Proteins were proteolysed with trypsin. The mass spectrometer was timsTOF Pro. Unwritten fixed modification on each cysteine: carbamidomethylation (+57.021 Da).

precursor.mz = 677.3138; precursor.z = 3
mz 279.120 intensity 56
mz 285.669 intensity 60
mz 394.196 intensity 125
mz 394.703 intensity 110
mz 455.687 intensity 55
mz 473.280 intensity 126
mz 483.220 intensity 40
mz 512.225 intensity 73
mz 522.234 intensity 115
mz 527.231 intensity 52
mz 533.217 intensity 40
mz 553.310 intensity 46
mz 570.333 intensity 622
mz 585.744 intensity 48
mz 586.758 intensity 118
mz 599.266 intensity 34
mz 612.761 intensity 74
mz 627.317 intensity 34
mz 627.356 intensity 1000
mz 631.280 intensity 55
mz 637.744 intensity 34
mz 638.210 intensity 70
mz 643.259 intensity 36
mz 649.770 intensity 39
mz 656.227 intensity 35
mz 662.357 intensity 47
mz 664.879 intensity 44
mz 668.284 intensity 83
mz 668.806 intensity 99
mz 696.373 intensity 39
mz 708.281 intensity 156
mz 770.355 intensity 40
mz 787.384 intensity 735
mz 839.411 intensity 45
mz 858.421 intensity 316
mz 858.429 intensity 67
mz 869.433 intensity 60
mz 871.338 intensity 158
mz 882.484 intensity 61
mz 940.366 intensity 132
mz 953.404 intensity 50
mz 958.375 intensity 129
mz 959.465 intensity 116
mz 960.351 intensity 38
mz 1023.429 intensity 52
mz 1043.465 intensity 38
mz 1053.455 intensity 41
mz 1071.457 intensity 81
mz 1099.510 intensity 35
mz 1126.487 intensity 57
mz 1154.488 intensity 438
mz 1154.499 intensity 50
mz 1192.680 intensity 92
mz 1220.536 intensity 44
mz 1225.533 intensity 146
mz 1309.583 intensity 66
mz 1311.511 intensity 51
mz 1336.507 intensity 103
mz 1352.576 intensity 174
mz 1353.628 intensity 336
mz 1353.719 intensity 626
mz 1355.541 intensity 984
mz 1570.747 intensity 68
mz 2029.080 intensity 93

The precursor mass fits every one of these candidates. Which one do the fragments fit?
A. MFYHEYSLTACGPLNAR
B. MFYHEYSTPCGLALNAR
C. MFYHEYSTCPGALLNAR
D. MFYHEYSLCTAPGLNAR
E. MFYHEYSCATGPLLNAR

It's A: MFYHEYSLTACGPLNAR. Matched b and y ions per candidate: 14 for A, 5 for B, 5 for C, 8 for D and 5 for E.

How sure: confident
Fragment ions:
473.280  y4
570.333  y5
285.669  y5 2+
627.356  y6
787.384  y7
394.196  y7 2+
858.421  y8
959.465  y9
279.120  b2
708.281  b5
871.338  b6
958.375  b7
1071.457  b8
586.758  b9 2+
553.310  y5-NH3
770.355  y7-NH3
1570.747  y14-H2O
940.366  b7-H2O
1053.455  b8-H2O
527.231  b8-H2O 2+
1154.499  b9-H2O
1225.533  b10-H2O
1043.465  a8